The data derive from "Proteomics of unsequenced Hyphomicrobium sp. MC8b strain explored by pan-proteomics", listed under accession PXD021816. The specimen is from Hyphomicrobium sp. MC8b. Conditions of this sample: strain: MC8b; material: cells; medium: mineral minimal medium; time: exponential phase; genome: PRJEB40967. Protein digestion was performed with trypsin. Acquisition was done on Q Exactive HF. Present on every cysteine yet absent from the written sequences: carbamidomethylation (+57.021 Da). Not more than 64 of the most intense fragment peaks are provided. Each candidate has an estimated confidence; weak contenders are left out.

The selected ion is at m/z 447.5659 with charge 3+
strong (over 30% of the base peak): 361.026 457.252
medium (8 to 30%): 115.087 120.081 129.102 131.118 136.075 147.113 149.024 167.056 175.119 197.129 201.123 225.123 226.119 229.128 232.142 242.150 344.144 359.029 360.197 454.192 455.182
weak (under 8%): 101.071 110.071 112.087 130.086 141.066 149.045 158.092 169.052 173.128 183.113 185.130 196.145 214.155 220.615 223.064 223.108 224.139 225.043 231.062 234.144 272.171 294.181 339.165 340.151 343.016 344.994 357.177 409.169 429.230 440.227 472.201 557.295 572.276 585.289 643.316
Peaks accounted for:
  101.071 a(1)
  112.087 imm(R-17)
  158.092 y(1)-17
  175.119 y(1)
  185.130 internal-LA
  214.155 a(2)
  220.615 y(4)-17^2
  224.139 b(2)-18
  225.123 b(2)-17
  226.119 internal-PQ
  229.128 y(4)^2
  231.062 internal-DD
  232.142 y(2)
  242.150 b(2)
  339.165 b(3)-18
  340.151 b(3)-17
  344.144 internal-LDD
  357.177 b(3)
  360.197 y(3)
  440.227 y(4)-17
  454.192 b(4)-18
  455.182 b(4)-17
  457.252 y(4)
  472.201 b(4)
  557.295 a(5)
  572.276 y(5)
  585.289 b(5)
  643.316 y(6)
Hits:
1. QLDDILADPQGR | 99%
Modified residues: none
Elemental formula: C56H93N17O21
Calculated monoisotopic mass: 1339.6732 Da
Precursor error: +2.0 ppm
Explained intensity: 50%
Backbone bonds with an ion: 10 of 11
Neutral mass: 1339.676 Da
Order not fixed by the main ion series: Q1-L2